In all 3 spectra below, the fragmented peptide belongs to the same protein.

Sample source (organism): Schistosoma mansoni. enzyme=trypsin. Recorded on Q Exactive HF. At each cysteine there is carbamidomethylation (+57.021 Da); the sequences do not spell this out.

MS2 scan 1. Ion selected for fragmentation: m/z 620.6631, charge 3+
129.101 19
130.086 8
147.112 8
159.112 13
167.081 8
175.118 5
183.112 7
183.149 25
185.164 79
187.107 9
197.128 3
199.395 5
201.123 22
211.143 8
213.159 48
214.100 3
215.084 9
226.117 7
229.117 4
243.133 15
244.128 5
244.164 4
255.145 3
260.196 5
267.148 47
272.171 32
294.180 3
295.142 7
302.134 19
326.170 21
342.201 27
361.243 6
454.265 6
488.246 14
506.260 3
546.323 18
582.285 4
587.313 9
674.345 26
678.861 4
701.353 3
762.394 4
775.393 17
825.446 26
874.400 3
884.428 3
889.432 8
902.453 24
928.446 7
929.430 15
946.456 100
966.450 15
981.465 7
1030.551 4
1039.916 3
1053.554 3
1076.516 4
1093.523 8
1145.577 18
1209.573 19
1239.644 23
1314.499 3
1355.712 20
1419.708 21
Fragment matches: 129.101 y1-H2O, 130.086 y1-NH3, 147.112 y1, 185.164 a2, 213.159 b2, 260.196 y2, 326.170 internal EVP, 342.201 b3, 361.243 y3, 454.265 internal PIDK, 546.323 y5, 701.353 y13-H2O(2+), 762.394 y7, 902.453 y9-CH4SO, 966.450 y9, 1030.551 y10-CH4SO, 1145.577 y11-CH4SO, 1209.573 y11, 1355.712 y13-CH4SO, 1419.708 y13
Candidate peptides:
#1 VIEVPIDKGM[Oxidation]TDGQTIK - 0.99
Likely also present: FFGNTSVSEPR/2 at m/z 620.80, with 175.118 y1, 272.171 y2, 295.142 b2, 488.246 y4, 587.313 y5, 674.345 y6, 775.393 y7, 889.432 y8, 946.456 y9, 1093.523 y10

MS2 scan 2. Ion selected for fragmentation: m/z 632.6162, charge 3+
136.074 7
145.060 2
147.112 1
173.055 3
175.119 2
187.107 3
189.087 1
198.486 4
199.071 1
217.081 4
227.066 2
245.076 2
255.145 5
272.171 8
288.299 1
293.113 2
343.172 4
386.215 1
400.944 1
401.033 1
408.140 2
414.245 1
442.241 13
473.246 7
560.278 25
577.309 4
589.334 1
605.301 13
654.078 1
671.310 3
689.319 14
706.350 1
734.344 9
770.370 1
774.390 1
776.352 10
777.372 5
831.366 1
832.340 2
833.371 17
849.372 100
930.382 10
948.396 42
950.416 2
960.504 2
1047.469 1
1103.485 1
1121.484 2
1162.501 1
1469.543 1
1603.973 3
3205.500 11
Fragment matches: 136.074 Y immonium, 145.060 internal GS, 173.055 internal DG, 175.119 y1, 189.087 internal SE-CO, 199.071 internal SE-H2O, 217.081 internal SE, 227.066 internal ED-H2O, 245.076 internal ED, 255.145 y2-NH3, 272.171 y2, 293.113 internal YE, 343.172 b3, 386.215 y3, 408.140 internal YED, 414.245 a4, 442.241 b4, 473.246 y4, 560.278 y5, 577.309 a5, 605.301 b5, 671.310 y6-H2O, 689.319 y6, 706.350 a6, 734.344 b6, 776.352 y7, 831.366 b7-H2O, 832.340 b7-NH3, 833.371 y8, 849.372 b7, 930.382 y9-H2O, 948.396 y9, 1047.469 y10, 1162.501 y11
Candidate peptides:
#1 RGEVYEDVDGSESSNPR - 0.99

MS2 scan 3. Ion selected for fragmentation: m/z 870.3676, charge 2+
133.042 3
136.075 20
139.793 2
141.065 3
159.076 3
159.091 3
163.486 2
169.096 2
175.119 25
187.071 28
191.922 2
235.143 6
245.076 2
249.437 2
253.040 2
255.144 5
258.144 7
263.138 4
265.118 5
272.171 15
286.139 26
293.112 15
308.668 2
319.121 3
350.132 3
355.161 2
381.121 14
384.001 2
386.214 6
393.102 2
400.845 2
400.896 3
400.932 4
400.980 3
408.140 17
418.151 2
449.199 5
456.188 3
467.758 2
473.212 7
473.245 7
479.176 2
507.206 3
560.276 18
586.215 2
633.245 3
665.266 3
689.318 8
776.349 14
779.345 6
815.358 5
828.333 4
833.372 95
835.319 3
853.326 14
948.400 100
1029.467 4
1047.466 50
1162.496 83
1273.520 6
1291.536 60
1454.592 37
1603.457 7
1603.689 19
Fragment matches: 136.075 Y immonium, 159.076 a2, 175.119 y1, 187.071 b2, 235.143 internal VY-CO, 245.076 internal ED, 255.144 y2-NH3, 258.144 a3, 263.138 internal VY, 265.118 internal YE-CO, 272.171 y2, 286.139 b3, 293.112 internal YE, 386.214 y3, 408.140 internal YED, 449.199 b4, 473.245 y4, 507.206 internal VYED, 560.276 y5, 689.318 y6, 776.349 y7, 815.358 y8-H2O, 833.372 y8, 948.400 y9, 1047.466 y10, 1162.496 y11, 1273.520 y12-H2O, 1291.536 y12, 1454.592 y13
Candidate peptides:
#1 GEVYEDVDGSESSNPR - 0.99

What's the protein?
Putative hsp40, subfamily A, members 1,2,4 (G4V805).

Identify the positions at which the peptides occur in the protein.
VIEVPIDKGMTDGQTIK (207-223), RGEVYEDVDGSESSNPR (379-395), GEVYEDVDGSESSNPR (380-395).

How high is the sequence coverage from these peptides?
They account for 34 of the protein's 401 residues (8%).